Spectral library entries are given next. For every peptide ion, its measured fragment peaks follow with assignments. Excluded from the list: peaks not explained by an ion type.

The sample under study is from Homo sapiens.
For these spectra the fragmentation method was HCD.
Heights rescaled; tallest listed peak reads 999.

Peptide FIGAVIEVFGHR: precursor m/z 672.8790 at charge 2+
120.0816 474 immonium F
171.1135 69 IG internal
175.1201 221 y1
215.1400 44 IE-28 internal
228.1348 92 GAV internal
233.1661 999 a2
242.1511 297 IGA internal
243.1342 47 IE internal
261.1617 410 b2
318.1830 277 b3
341.2177 58 IGAV internal
361.2243 91 a4
369.2023 181 y3
389.2206 406 b4
460.2924 229 a5
488.2897 279 b5
514.2880 61 y9(2+)
516.2713 278 y4
542.8013 507 y10(2+)
601.3766 79 b6
615.3387 267 y5
730.4186 79 b7
744.3840 441 y6
857.4673 709 y7
956.5339 445 y8
1084.5975 659 y10
Match confidence: high, 99%

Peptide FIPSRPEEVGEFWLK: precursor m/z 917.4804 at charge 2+
120.0810 393 immonium F
129.1019 185 y1-18
130.0862 227 y1-17
147.1129 345 y1
159.0918 663 immonium W
233.1650 584 a2
260.1964 414 y2
261.1594 160 b2
341.1918 69 PSR internal
446.2754 340 y3
593.3463 278 y4
601.3484 146 b5
694.8433 86 b12(2+)
778.8884 165 b13-18(2+)
779.4020 164 y6
787.4033 999 y13(2+)
827.4413 64 b7
878.4745 81 y7
908.4704 63 precursor-18(2+)
956.4890 69 b8
1233.6188 136 y10
1241.6113 568 b11
1360.6935 164 a12
1388.6807 611 b12
1546.7723 243 a13
1556.7616 60 b13-18
1573.7948 374 y13
1574.7729 489 b13
1659.8458 80 a14
1687.8542 308 b14
Match confidence: high, 99%

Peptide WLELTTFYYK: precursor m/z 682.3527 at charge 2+
120.0817 513 immonium F
129.1032 211 y1-18
130.0869 125 y1-17
136.0764 176 immonium Y
147.1138 160 y1
159.0926 506 immonium W
272.1771 999 a2
300.1728 263 b2
310.1776 295 y2
412.1891 189 TFY internal
429.2189 157 b3
473.2422 322 y3
620.3115 220 y4
721.3597 196 y5
822.4080 270 y6
935.4915 286 y7
1046.5240 157 y8-18
1064.5363 492 y8
1177.6233 116 y9
Match confidence: high, 99%